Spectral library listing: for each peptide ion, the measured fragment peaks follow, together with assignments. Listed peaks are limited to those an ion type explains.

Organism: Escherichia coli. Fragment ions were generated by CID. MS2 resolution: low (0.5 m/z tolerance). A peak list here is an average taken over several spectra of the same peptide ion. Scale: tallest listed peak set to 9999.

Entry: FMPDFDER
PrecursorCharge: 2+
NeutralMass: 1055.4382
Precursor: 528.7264
ions:
  251.2: 2047  # a2+
  279.1: 1374  # b2+
  304.2: 534  # y2+
  389.9: 6254  # y6++
  455.4: 244  # y7++
  681.3: 250  # y5+
  682.3: 110  # y5+ 13C
  778.3: 9999  # y6+
  779.4: 3154  # y6+ 13C
Assignment confidence: 99%